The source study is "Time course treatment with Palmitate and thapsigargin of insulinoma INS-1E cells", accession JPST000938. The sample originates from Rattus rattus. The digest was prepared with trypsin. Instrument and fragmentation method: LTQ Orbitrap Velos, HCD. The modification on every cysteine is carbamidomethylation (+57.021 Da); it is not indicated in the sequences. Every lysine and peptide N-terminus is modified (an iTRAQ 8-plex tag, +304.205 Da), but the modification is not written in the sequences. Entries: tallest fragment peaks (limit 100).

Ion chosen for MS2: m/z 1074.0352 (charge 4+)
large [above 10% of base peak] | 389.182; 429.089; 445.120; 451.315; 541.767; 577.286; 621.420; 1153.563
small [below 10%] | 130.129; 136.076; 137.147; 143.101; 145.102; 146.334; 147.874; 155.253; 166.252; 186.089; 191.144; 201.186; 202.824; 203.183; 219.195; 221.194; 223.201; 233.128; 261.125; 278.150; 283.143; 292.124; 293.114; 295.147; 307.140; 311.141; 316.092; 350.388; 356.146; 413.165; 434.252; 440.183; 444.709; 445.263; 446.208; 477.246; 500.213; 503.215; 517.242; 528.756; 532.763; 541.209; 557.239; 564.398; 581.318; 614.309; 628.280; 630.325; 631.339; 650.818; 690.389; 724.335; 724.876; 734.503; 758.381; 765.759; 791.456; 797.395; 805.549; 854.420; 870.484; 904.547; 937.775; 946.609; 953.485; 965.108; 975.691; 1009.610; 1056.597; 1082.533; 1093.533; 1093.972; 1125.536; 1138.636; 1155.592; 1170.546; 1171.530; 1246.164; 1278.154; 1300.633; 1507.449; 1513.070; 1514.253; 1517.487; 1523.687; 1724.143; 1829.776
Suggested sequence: EFSEGVEAFFYEPYQGAIQGPEEFVEGM[Oxidation]ALGLK (prob. 0.99)
Formula: C184[13C]14H290N42[15N]2O60S | Monoisotopic mass: 4292.1125 Da | Error: -0.2 ppm | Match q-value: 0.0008 | Measured neutral mass: 4292.112 Da
Peaks accounted for:
ion	m/z
y1	451.32
y2	564.40
y3	621.42
y4	734.50
y5	805.55
y7	1009.61
y8	1138.64
b1	434.25
b2	581.32
b4	797.40
b5	854.42
b6	953.49
b7	1082.53
b8	1153.56
b9	1300.63
int(QGP)	283.14
int(PEE)	356.15
int(PYQ)	389.18
int(GPEE)	413.17
int(FYE)	440.18
int(PYQG)	446.21
int(PEEF)	503.22
int(PYQGA)	517.24
int(PYQGAI)	630.33
imm(Y)	136.08
int(PYQGAI) isotope	631.34